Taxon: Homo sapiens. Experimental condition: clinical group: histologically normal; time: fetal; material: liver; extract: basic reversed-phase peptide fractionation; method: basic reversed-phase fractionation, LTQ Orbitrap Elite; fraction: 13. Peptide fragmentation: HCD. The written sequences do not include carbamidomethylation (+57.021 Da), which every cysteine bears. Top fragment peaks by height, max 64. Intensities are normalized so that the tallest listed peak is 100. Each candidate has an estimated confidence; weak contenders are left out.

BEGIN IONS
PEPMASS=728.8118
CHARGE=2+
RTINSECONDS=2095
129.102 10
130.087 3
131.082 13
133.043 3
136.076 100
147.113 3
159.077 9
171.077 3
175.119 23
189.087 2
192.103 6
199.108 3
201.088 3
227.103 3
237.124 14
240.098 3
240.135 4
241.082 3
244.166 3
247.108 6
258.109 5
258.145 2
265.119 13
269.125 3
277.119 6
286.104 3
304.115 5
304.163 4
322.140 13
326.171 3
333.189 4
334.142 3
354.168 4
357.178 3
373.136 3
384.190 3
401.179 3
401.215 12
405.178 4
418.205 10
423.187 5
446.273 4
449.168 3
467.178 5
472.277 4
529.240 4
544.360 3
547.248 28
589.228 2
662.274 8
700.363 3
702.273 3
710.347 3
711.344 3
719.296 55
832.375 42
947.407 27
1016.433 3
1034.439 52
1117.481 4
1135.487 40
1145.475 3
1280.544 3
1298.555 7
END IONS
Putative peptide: SAYTSDLGDENER - near certain
Modified residues: none
Chemical formula: C58H89N17O27
Mass error: -1.6 ppm
Cleavages seen: 11 of 12
Source protein: Serine hydrolase RBBP9 (RBBP9, O75884)
Location: 97-109
Precursor neutral mass: 1455.609 Da
Fragment annotation: a_2 (131.082), imm Y (136.076), b_2 (159.077), int. TS-18 (171.077), y_1 (175.119), int. TS (189.087), int. YT-28 (237.124), int. YT-18 (247.108), int. YT (265.119), int. TSD-18 (286.104), int. TSD (304.115), y_2 (304.163), b_3 (322.140), int. ENE (373.136), y_3-17 (401.179), b_4-18 (405.178), y_3 (418.205), b_4 (423.187), int. YTSD (467.178), y_4-18 (529.240), y_4 (547.248), y_5 (662.274), y_6-17 (702.273), y_6 (719.296), y_7 (832.375), y_8 (947.407), y_9-18 (1016.433), y_9 (1034.439), y_10-18 (1117.481), y_10 (1135.487), y_11-18 (1280.544), y_11 (1298.555)